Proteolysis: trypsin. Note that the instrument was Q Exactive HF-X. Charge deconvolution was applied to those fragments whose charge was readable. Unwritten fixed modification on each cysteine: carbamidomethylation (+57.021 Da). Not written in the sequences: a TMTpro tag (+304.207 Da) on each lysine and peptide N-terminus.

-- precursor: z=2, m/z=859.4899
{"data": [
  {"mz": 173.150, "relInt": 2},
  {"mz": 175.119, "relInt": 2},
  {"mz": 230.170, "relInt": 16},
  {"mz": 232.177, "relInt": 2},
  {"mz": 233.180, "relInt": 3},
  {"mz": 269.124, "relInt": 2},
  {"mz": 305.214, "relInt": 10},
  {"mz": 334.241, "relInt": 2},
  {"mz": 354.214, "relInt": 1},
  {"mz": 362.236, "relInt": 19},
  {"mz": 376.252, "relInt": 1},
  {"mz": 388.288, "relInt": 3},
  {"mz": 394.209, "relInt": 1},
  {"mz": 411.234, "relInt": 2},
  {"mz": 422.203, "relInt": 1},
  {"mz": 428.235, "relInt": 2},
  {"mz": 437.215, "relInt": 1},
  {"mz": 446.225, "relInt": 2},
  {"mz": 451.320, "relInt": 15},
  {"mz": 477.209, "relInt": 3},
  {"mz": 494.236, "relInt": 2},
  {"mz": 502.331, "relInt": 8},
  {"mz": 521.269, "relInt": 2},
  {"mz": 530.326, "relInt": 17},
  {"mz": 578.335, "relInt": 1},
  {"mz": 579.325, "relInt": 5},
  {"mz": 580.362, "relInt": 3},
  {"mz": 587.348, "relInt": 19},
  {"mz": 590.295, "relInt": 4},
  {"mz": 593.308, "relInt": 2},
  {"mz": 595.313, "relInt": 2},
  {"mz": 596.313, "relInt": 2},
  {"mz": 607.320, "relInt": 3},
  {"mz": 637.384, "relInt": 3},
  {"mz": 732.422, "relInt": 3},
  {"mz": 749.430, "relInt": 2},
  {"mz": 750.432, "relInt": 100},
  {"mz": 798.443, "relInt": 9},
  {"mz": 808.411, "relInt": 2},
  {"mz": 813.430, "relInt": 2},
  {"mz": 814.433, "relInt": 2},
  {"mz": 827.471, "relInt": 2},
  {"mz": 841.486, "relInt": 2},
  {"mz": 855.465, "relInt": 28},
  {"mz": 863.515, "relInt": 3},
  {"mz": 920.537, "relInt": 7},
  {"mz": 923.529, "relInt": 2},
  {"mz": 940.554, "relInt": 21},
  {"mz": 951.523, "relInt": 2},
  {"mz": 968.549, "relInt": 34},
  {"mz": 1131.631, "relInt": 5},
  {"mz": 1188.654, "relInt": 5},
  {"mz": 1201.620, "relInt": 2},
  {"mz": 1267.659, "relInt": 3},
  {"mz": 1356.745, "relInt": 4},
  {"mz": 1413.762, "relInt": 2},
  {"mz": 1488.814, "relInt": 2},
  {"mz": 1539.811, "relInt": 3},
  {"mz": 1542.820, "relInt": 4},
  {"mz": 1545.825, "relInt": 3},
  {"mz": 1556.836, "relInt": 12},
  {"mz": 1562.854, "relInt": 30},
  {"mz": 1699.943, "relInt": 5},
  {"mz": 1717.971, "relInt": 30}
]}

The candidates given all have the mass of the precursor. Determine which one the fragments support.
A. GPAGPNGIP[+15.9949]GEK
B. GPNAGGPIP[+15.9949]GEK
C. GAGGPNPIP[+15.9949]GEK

Candidate A, GPAGPNGIP[+15.9949]GEK. Compare the matched b and y ions: 16 for A, 10 for B and 10 for C.

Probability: 90%
Ion assignments:
y1 451.32
y2 580.36
y3 637.38
y4 750.43
y5 863.52
y6 920.54
y8 1131.63
y9 1188.65
y11 1356.75
b1 362.24
b3 530.33
b4 587.35
b6 798.44
b7 855.47
b8 968.55
b11 1267.66
y4-H2O 732.42
b8-NH3 951.52
a1 334.24
a3 502.33
a7 827.47
a8 940.55
prec 1717.97
int(GPN) 269.12
int(PAGPN) 437.22
int(PAGPNG) 494.24
intact tag 305.21